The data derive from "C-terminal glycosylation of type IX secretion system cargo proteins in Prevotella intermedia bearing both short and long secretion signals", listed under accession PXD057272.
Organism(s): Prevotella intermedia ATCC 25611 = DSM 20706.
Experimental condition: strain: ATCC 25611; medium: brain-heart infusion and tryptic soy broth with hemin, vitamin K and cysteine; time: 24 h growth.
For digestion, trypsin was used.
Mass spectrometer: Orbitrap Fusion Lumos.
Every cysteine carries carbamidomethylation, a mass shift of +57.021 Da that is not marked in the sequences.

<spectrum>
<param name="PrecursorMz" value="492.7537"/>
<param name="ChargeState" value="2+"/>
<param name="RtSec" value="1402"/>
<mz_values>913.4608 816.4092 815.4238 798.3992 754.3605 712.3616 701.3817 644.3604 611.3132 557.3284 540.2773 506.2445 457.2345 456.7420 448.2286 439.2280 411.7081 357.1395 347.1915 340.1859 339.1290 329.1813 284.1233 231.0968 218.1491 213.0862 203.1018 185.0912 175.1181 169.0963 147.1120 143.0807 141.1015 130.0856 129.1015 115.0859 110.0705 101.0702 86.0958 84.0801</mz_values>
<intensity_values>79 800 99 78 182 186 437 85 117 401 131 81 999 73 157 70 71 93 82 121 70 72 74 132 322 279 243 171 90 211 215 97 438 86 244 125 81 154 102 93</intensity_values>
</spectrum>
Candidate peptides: {"APDGSPLEAK": "confident"}
Mods: none; Theoretical neutral mass: 983.4924 Da; Intensity explained: 74%; Bonds covered: 8 of 9; Measured neutral mass: 983.493 Da
Explained peaks: 147.1120: y1 +K, 218.1491: y2 +A, 347.1915: y3 +E, 557.3284: y5 +PL, 644.3604: y6 +S, 701.3817: y7 +G, 816.4092: y8 +D, 913.4608: y9 +P, 457.2345: y9^2, 169.0963: b2 +AP, 284.1233: b3 +D, 129.1015: y1-H2O, 130.0856: y1-NH3, 329.1813: y3-H2O, 798.3992: y8-H2O, 448.2286: y9-H2O^2, 141.1015: a2, 185.0912: int(SP), 213.0862: int(PD), 340.1859: int(PLE), 357.1395: int(PDGS), 84.0801: K-NH3 immonium, 86.0958: L/I immonium